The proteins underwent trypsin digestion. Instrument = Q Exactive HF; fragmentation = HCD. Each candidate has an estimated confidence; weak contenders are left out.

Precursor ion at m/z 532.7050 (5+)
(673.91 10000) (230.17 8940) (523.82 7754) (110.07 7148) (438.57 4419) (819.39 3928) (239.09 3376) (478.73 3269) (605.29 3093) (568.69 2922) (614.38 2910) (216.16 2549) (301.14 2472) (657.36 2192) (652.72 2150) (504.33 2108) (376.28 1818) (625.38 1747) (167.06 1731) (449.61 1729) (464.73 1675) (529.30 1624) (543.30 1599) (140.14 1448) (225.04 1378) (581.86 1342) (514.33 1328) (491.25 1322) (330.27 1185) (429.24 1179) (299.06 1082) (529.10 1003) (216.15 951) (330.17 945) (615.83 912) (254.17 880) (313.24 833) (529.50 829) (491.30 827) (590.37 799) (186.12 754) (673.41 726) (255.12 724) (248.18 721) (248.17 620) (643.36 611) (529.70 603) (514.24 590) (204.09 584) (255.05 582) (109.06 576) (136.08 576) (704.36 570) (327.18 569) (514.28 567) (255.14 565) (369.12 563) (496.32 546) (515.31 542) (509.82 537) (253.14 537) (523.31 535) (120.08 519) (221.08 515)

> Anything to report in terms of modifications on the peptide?
Yes. Mods: a TMT 6/10/11-plex tag on the N-terminus, carbamidomethylation on C2, a TMT 6/10/11-plex tag on K7, a TMT 6/10/11-plex tag on K12 and a TMT 6/10/11-plex tag on K15.

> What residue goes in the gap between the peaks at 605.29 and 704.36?
The gap is 99.07, which matches valine (V), residue mass 99.07.

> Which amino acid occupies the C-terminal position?
Lysine, K.

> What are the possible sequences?
* [+229.1629]-TC[+57.0215]NVDHK[+229.1629]PSNTK[+229.1629]VDK[+229.1629] (prob. 99%)

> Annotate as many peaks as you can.
376.28 [y1], 491.30 [y2], 590.37 [y3], 581.86 [y6(2+)], 625.38 [y7(2+)], 673.91 [y8(2+)], 449.61 [y8(3+)], 568.69 [y9(3+)], 614.38 [y10(3+)], 652.72 [y11(3+)], 491.25 [b2], 605.29 [b3], 704.36 [b4], 819.39 [b5], 478.73 [b6(2+)], 657.36 [b7(2+)], 438.57 [b7(3+)], 529.10 [parent-H2O(5+)], 529.30 [parent-NH3(5+)], 673.41 [int TK[+229.1629]VD], 110.07 [imm(H)], 230.17 [whole tag], 529.50 [parent-NH3(5+) 13C], 529.70 [parent-NH3(5+) 13C2]

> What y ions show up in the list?
y1, y2, y3, y6, y7, y8, y9, y10 and y11.

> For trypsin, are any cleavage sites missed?
1 (after K12).

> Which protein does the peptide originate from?
Immunoglobulin heavy constant gamma 2 (IGHG2, P01859), residues 82 to 96; the same sequence is also encoded elsewhere (other genes: 1).

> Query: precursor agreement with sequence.
Taking 532.7060 as the calculated m/z, the error equals -1.8 ppm.